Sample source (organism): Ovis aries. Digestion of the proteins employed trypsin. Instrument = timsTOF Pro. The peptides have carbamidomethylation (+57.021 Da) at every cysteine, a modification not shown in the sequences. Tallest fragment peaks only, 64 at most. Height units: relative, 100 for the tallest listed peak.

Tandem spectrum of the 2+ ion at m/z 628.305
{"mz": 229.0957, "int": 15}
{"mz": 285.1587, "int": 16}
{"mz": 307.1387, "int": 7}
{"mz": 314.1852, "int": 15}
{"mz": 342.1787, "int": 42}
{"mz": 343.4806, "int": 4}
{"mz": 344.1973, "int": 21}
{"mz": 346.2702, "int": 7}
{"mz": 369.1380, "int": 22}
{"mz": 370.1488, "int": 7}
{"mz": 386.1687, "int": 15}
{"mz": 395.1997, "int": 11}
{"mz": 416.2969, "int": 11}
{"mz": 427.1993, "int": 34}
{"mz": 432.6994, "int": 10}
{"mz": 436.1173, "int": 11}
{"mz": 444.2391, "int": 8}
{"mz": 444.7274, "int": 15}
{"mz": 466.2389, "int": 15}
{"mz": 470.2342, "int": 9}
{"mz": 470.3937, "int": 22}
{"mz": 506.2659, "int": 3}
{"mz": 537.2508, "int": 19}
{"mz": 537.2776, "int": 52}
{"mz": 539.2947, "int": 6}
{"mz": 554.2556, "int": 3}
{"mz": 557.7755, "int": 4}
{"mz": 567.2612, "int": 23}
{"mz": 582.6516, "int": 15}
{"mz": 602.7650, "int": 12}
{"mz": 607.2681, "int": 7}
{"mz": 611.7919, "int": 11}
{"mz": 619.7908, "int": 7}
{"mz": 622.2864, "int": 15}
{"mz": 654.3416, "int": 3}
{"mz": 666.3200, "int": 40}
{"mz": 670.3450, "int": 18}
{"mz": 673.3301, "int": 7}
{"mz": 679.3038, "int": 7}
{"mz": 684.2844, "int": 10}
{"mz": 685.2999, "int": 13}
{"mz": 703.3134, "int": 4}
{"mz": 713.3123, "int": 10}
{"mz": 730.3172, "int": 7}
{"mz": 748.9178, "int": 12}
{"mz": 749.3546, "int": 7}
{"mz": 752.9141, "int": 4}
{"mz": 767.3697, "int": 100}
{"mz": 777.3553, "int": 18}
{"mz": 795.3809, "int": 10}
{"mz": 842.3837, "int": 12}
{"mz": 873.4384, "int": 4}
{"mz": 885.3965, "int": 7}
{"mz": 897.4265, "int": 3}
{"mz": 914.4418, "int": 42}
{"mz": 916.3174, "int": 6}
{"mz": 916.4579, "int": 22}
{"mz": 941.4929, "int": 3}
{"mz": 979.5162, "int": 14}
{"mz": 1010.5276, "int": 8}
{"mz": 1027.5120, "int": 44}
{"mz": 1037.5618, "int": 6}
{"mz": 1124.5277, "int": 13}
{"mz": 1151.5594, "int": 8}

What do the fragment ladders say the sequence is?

Since the precursor at m/z 628.305 has charge 2+, its neutral mass is 1254.595 Da.

y series | from C-terminus | start H2O + H+ (19.018):
y? 395.1997: +376.1819 = an open gap
y? 466.2389: +71.0392 = A
y? 537.2776: +71.0387 = A
y? 666.3200: +129.0424 = E
y? 767.3697: +101.0497 = T
y? 914.4418: +147.0721 = F
y? 1027.5120: +113.0702 = L/I
End of the y ladder to MH+: 228.09 = perhaps M + P, or N + N (order unknown)

We read the b series from the N-terminus, starting from a proton (1.007):
b2 229.0957: +228.0884 = perhaps M + P, or N + N (order unknown)
b3 342.1787: +113.0830 = L/I

Putting the steps together: [228.0884]LFTEAA[376.1819]. This is not a full sequence. Read L as L or I.

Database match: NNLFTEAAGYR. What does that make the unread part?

- NN: calculated 228.086, observed 228.0884
- GYR: calculated 376.186, observed 376.1819
Peptide mass: 1254.599 Da (calculated).

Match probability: 0.99
Assigned peaks:
y(7): 767.3697
y(5): 537.2776
y(9): 1027.5120
b(3): 342.1787
y(8): 914.4418
y(6): 666.3200
b(2): 229.0957
a(3): 314.1852
y(4): 466.2389
y(10)-NH3: 1124.5277
y(3): 395.1997
y(7)-H2O: 749.3546
parent-NH3++: 619.7908
y(8)-NH3: 897.4265